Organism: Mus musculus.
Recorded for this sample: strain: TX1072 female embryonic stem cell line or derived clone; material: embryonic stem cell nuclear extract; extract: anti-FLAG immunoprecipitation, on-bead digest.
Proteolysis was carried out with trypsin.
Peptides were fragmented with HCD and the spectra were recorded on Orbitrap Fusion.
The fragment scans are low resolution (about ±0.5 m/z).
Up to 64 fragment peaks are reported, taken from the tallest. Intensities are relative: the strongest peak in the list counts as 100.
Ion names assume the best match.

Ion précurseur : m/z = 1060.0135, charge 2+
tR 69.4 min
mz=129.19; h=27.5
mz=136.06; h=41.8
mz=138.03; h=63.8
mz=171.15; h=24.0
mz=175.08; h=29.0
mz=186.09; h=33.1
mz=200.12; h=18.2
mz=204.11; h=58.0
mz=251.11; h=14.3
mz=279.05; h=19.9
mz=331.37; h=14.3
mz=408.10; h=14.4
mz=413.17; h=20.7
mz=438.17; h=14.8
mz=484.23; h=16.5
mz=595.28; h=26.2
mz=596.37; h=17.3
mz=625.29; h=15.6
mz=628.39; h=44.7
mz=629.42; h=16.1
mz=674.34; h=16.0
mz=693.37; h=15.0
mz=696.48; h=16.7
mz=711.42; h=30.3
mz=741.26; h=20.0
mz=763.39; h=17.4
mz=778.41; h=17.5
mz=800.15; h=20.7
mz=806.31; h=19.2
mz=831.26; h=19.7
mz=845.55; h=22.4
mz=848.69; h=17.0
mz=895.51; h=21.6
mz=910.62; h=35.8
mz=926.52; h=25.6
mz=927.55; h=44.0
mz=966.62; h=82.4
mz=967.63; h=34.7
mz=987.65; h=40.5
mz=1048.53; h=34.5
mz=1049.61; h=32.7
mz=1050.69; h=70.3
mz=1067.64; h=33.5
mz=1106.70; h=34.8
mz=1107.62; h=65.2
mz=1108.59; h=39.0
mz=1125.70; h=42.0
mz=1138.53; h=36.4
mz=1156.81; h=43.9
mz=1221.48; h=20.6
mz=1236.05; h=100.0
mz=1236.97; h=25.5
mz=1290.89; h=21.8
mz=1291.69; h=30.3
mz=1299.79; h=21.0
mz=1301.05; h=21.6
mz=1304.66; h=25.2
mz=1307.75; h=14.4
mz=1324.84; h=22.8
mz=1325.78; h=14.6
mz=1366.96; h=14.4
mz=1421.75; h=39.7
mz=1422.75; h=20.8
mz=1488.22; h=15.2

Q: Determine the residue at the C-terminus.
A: Arginine (R)

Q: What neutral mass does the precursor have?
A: 2118.012 Da; that is (m/z − 1.00728) times 2.

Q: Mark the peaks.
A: {"175.08": "y1", "628.39": "y5", "966.62": "y8", "1067.64": "y9", "1138.53": "y10", "1324.84": "y11", "1421.75": "y12", "711.42": "y12^2+", "763.39": "y13^2+", "806.31": "y14^2+", "595.28": "b6", "1307.75": "y11-17", "1050.69": "p-18^2+", "629.42": "y5 13C", "967.63": "y8 13C", "1325.78": "y11 13C", "1422.75": "y12 13C"}

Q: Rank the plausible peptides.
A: GSMTMSCPWATPQLPDKLR, 0.99

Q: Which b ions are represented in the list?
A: b6.

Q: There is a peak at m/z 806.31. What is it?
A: m/z 806.31 is identified as y14^2+, representing the last 14 residues (SCPWATPQLPDKLR), charge 2+.

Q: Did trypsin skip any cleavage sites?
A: 1 (after K17).

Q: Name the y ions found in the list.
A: y1, y5, y8, y9, y10, y11, y12, y13 and y14.